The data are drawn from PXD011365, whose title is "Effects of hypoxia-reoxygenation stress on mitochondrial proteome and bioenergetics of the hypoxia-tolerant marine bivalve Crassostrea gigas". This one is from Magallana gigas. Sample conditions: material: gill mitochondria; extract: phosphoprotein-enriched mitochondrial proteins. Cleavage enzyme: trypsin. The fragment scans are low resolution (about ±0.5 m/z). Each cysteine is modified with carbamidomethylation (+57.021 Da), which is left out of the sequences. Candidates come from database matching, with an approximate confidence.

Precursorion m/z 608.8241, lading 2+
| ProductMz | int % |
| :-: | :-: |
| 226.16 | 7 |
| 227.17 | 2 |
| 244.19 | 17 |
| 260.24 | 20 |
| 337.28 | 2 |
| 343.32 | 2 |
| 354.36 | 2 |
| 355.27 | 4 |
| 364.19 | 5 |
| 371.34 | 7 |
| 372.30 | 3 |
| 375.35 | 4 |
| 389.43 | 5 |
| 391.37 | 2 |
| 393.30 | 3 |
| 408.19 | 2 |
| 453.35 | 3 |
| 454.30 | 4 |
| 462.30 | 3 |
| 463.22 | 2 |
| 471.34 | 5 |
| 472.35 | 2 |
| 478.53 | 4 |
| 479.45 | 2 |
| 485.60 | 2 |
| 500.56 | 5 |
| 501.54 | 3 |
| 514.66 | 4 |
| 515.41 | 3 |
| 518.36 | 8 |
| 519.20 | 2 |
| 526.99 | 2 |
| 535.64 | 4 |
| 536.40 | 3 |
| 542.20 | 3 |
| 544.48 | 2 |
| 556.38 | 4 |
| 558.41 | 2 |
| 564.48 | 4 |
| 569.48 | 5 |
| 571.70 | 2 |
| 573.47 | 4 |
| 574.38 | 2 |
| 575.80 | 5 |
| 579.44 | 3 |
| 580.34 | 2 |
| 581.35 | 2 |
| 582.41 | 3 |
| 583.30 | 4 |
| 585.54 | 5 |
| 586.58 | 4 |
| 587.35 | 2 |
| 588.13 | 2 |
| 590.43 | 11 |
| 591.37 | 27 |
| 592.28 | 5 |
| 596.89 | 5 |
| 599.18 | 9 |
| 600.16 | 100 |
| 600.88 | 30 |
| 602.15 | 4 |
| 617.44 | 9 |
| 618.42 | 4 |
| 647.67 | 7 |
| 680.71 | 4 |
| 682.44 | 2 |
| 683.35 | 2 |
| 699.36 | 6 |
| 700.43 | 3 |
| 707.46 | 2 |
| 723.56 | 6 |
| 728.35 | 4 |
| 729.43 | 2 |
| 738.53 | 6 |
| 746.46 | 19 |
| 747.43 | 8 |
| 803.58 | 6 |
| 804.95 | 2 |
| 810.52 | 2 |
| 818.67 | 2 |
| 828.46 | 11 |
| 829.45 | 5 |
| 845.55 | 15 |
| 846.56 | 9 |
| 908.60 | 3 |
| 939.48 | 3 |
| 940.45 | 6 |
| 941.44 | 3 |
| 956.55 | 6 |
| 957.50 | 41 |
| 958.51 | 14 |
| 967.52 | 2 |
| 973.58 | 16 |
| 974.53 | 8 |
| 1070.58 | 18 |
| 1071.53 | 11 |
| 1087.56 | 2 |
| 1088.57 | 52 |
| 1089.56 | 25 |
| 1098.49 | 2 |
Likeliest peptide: KDQVEVEELK 99%
Modified residues: none
Calculated mass: 1215.6347 Da
Mass error: -0.9 ppm
Intensity explained: 62%
Bonds covered: 9 of 9
Residues whose order the peaks leave open: none
What each peak is: y(2)+ at 260.24 | y(3)+ at 389.43 | y(4)+ at 518.36 | y(5)+ at 617.44 | y(6)+ at 746.46 | y(7)+ at 845.55 | y(8)+ at 973.58 | y(9)+ at 1088.57 | b(2)+ at 244.19 | b(4)+ at 471.34 | b(6)+ at 699.36 | b(7)+ at 828.46 | b(8)+ at 957.50 | b(9)+ at 1070.58 | y(8)-NH3+ at 956.55 | b(2)-H2O+ at 226.16 | b(3)-NH3+ at 355.27 | b(4)-H2O+ at 453.35 | b(4)-NH3+ at 454.30 | b(5)-H2O+ at 582.41 | b(5)-NH3+ at 583.30 | b(6)-NH3+ at 682.44 | b(7)-H2O+ at 810.52 | b(8)-H2O+ at 939.48 | b(8)-NH3+ at 940.45 | parent-H2O++ at 600.16 | y(4)+ isotope at 519.20 | y(5)+ isotope at 618.42 | b(6)+ isotope at 700.43 | y(6)+ isotope at 747.43 | b(7)+ isotope at 829.45 | y(7)+ isotope at 846.56 | b(8)-NH3+ isotope at 941.44 | b(8)+ isotope at 958.51 | y(8)+ isotope at 974.53 | y(9)+ isotope at 1089.56